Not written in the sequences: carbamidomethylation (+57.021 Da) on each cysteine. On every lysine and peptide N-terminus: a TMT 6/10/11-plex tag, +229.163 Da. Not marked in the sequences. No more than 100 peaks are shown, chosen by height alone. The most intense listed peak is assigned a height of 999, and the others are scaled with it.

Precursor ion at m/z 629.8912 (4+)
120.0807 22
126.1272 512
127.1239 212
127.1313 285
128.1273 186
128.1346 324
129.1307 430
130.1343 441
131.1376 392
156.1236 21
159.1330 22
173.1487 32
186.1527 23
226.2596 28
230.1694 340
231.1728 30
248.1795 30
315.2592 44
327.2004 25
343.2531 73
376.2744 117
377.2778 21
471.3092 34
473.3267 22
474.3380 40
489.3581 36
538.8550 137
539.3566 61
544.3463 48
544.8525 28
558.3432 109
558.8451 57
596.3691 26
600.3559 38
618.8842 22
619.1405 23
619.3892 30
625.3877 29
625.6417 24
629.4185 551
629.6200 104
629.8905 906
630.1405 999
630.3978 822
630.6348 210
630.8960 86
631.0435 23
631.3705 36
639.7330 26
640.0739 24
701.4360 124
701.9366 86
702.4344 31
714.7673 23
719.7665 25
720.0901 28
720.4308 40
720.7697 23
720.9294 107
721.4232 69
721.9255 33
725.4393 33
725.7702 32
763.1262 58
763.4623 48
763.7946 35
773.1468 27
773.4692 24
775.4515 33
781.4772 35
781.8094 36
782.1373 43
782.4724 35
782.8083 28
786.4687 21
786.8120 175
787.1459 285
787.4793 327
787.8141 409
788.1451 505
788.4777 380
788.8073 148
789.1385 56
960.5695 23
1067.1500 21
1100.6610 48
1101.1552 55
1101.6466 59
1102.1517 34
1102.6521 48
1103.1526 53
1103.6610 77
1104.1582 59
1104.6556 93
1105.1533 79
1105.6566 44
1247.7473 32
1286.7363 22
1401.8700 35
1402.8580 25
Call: LQETGKPLDETLKK
Probability: 0.99
Modifications: only the fixed ones | Elemental formula: C102[13C]16H202N22[15N]4O32 | Calculated monoisotopic mass: 2515.5397 Da | Precursor mass error: -1.6 ppm | Cleavages seen: 8 of 13 | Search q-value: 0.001 | Neutral mass: 2515.536 Da | Cleavage: one end was not made by the enzyme | Order not fixed by the main ion series: T4-K6, P7-L8, T11-K13
Ion assignments:
m/z 376.2744: y1
m/z 474.3380: y4^2
m/z 538.8550: y5^2
m/z 596.3691: y6^2
m/z 1401.8700: y8
m/z 701.4360: y8^2
m/z 639.7330: y11^3
m/z 725.4393: y13^3
m/z 343.2531: b1
m/z 471.3092: b2
m/z 600.3559: b3
m/z 558.3432: b6^2
m/z 720.9294: b9^2
m/z 315.2592: a1
m/z 625.3877: p-H2O^4
m/z 625.6417: p-NH3^4
m/z 629.8905: p^4
m/z 230.1694: cleaved tag
m/z 126.1272: reporter ion
m/z 127.1239: reporter ion
m/z 127.1313: reporter ion
m/z 128.1273: reporter ion
m/z 128.1346: reporter ion
m/z 129.1307: reporter ion
m/z 130.1343: reporter ion
m/z 131.1376: reporter ion
m/z 231.1728: cleaved tag+i
m/z 377.2778: y1+i
m/z 539.3566: y5^2+i
m/z 558.8451: b6^2+i
m/z 630.1405: p^4+i
m/z 701.9366: y8^2+i
m/z 702.4344: y8^2+2i
m/z 725.7702: y13^3+i

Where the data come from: The biological material was derived from Homo sapiens. Experimental condition: strain: SaOS-2; material: osteosarcoma cells; tmt mix: MST4 overexpression and empty vector control, three replicates each. The proteins had been digested by trypsin. Instrument: Orbitrap Fusion; fragmentation: HCD.